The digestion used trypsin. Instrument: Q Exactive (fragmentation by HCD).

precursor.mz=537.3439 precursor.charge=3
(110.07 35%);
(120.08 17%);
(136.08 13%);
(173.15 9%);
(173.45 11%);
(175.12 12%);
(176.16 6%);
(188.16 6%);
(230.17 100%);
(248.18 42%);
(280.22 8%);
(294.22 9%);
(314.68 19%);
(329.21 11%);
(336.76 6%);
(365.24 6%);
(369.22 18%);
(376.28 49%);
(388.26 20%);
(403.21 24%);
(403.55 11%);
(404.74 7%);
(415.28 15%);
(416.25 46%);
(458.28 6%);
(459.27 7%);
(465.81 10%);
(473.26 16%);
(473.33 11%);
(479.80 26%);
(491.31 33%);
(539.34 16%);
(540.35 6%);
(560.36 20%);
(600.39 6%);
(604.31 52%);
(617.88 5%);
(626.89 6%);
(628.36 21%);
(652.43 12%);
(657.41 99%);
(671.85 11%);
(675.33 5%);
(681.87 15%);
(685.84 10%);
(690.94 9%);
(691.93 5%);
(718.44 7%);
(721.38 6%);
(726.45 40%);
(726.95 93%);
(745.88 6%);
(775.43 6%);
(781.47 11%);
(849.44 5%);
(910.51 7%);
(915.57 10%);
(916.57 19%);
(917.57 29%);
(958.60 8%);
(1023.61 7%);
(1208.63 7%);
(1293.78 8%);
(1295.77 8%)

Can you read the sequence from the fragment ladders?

Precursor at m/z 537.3439 and 3+, hence neutral mass 1609.010 Da.

The y series is read from the C-terminus and starts from water plus a proton (19.018):
y1 376.28: +357.26 = K(+229.16)
y2 539.34: +163.06 = Y
y3 652.43: +113.09 = L/I
y4 781.47: +129.04 = E
y5 910.51: +129.04 = E
y6 1023.61: +113.10 = L/I
Spacing between the final y ion and MH+: 586.41 = K(+229.16) with the terminal +229.16

The peptide assignment is (+229.16)-K(+229.16)IEELYK(+229.16), for which the calculated mass is 1609.006 Da. Caveat: nothing in these steps tells L from I.

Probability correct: 0.95
Peak annotations: 376.28 [y1]; 539.34 [y2]; 652.43 [y3]; 781.47 [y4]; 910.51 [y5]; 1023.61 [y6]; 294.22 [b1^2+]; 415.28 [b3^2+]; 958.60 [b4]; 479.80 [b4^2+]; 617.88 [b6^2+]; 136.08 [Y immonium]; 230.17 [cleaved tag]